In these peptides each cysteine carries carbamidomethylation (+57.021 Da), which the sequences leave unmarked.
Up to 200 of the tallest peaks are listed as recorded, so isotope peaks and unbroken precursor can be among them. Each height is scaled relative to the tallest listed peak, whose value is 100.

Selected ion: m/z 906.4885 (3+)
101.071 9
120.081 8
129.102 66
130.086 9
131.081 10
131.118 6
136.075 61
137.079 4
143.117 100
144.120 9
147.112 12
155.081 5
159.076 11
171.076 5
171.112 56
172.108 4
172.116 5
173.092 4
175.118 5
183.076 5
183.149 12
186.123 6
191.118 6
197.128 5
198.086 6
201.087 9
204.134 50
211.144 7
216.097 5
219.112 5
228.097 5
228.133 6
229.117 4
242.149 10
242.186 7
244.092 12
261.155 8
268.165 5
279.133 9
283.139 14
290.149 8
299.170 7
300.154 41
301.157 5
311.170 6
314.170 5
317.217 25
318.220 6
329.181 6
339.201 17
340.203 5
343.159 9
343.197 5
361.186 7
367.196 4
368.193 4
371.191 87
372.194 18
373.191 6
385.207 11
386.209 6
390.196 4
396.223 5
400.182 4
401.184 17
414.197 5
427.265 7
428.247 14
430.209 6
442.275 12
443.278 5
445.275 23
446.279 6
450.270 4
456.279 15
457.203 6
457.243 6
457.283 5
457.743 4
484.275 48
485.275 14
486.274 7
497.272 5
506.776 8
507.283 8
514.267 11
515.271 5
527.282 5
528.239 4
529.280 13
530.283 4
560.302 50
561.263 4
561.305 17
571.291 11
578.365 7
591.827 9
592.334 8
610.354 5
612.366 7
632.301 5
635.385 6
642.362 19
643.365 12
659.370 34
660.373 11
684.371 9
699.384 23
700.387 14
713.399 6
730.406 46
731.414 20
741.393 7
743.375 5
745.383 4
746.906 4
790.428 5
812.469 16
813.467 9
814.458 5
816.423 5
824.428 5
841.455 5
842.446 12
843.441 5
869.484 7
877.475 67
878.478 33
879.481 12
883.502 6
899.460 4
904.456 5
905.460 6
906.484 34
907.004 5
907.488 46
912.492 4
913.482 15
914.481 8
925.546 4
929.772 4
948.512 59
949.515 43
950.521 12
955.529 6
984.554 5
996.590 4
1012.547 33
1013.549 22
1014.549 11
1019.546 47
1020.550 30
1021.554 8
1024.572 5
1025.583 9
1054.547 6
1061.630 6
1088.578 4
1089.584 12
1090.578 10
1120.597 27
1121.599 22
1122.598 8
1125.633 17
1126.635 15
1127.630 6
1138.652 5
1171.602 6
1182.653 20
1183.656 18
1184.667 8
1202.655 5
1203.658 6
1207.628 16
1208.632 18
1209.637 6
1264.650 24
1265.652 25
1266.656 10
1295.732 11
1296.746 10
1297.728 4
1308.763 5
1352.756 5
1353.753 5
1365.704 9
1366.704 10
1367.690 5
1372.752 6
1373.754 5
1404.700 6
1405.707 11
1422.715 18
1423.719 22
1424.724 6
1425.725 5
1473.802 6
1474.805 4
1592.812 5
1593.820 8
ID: AVEAIKPGM[+15.9949]VLGLGTGSTAAFAVDQIGK
Conf.: 99%
Not ruled out: none found
Share of listed intensity explained: 73%; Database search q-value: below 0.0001; Residues whose order the peaks leave open: A1-V2, P7-M9
Matched peaks:
143.117	a2+
371.191	b4+
877.475	y8+
129.102	y1-H2O+
948.512	y9+
171.112	b2+
204.134	y2+
560.302	y5+
484.275	b5+
1019.546	y10+
730.406	y7+
949.515	y9+ isotope
300.154	b3+
659.370	y6+
906.484	precursor+++
1012.547	b10+
878.478	y8+ isotope
1020.550	y10+ isotope
1120.597	y11+
317.217	y3+
1265.652	y26-NH3++
1264.650	y13+
445.275	y4+
1013.549	b10+ isotope
1423.719	y15+ isotope
1121.599	y11+ isotope
1182.653	b12+
731.414	y7+ isotope
372.194	b4+ isotope
1422.715	y15+
1183.656	b12+ isotope
1208.632	y12+ isotope
561.305	y5+ isotope
1125.633	b11+
401.184	internal-PGM[+15.9949]V
1207.628	y12+
1126.635	b11+ isotope
913.482	b9+
456.279	a5+
428.247	y4-NH3+
485.275	b5+ isotope
147.112	y1+
950.521	y9+ 2nd isotope
244.092	internal-DQ
879.481	y8+ 2nd isotope
571.291	internal-PGM[+15.9949]VLG
514.267	internal-PGM[+15.9949]VL
660.373	y6+ isotope
159.076	internal-GT
1014.549	b10+ 2nd isotope
1295.732	b13+
1405.707	y15-H2O+ isotope
242.149	internal-QI
131.081	internal-GT-CO
1366.704	y14+ isotope
1296.746	b13+ isotope
144.120	a2+ isotope
343.159	internal-VDQ
201.087	internal-EA
130.086	y1-NH3+
1365.704	y14+
591.827	b12++
101.071	imm. Q
120.081	imm. F
1021.554	y10+ 2nd isotope
914.481	b9+ isotope
506.776	b10++
1593.820	y17+ isotope
1184.667	b12+ 2nd isotope
1122.598	y11+ 2nd isotope
592.334	b12++ isotope
290.149	internal-AAF
242.186	internal-IK
427.265	y4-H2O+
299.170	internal-QIG
361.186	internal-AAFA
486.274	b5+ 2nd isotope
612.366	b6+
186.123	y2-H2O+
457.243	b9++
1404.700	y15-H2O+
228.133	internal-GLG
318.220	y3+ isotope
1424.724	y15+ 2nd isotope
1127.630	b11+ 2nd isotope
329.181	internal-GLGT
1209.637	y12+ 2nd isotope
191.118	internal-AF-CO
446.279	y4+ isotope
430.209	internal-KPGM[+15.9949]
1061.630	b11-CH4SO+
198.086	internal-GTG-H2O
155.081	internal-PG
515.271	internal-PGM[+15.9949]VL isotope
414.197	internal-AVDQ
301.157	b3+ isotope
984.554	a10+
1592.812	y17+
314.170	internal-EAI
457.283	a5+ isotope
790.428	b17-H2O++
1353.753	b14+ isotope
343.197	a4+
1352.756	b14+
172.116	b2+ isotope
183.076	internal-EA-H2O
219.112	internal-AF
216.097	internal-GTG
1425.725	y15+ 3rd isotope
229.117	internal-VE
173.092	internal-TA
457.743	b9++ isotope
746.906	b16-H2O++

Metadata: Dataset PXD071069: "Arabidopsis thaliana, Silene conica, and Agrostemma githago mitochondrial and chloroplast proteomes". The sample: organism: Arabidopsis thaliana; strain: Col-0; material: purified chloroplasts from rosette leaves; time: about 9 weeks after sowing; medium: potting mix, short day (10 h light); extract: PreOmics iST lysis, S-trap tryptic digest. Proteolysis was carried out with trypsin. Acquisition: HCD on Q Exactive HF.